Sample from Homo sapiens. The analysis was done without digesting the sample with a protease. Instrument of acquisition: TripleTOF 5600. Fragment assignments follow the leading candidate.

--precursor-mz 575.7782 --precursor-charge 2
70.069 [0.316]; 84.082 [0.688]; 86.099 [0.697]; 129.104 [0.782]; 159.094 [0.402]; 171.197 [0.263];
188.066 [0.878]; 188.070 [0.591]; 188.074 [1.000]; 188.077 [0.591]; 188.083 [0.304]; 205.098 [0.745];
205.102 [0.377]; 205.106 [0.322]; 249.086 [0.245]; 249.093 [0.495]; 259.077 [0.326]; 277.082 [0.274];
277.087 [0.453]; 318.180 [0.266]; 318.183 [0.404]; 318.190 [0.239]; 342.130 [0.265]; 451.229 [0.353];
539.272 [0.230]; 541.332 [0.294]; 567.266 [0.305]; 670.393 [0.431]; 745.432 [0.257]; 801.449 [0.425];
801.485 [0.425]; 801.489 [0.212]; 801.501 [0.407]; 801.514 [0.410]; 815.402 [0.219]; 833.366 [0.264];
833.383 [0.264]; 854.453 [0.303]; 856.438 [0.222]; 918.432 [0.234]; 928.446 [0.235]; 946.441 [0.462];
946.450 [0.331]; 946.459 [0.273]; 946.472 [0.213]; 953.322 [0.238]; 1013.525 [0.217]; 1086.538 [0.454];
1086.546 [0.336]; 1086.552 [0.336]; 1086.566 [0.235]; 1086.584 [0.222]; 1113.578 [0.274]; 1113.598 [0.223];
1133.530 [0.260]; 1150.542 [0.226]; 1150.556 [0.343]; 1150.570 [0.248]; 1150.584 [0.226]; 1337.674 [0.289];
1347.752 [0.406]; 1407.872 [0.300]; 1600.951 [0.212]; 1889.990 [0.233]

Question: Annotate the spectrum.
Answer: 84.082: immonium K-NH3; 86.099: immonium L/I; 159.094: immonium W; 205.098: y1; 249.093: a2; 259.077: b2-H2O; 277.087: b2; 318.180: y2; 342.130: b3-CH4SO; 567.266: p-NH3^2; 745.432: y6; 833.366: b7; 928.446: b8-H2O; 946.459: b8; 1150.556: p

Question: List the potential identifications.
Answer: M(ox)EEADKLLW [0.99]

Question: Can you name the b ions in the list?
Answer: b2, b7 and b8.

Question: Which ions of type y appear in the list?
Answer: y1, y2 and y6.

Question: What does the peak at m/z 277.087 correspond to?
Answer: The signal at m/z 277.087 is annotated b2: the first 2 residues (ME), charge 1+.

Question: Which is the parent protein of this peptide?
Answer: KICSTOR complex protein ITFG2 (ITFG2, Q969R8), residues 291 to 299.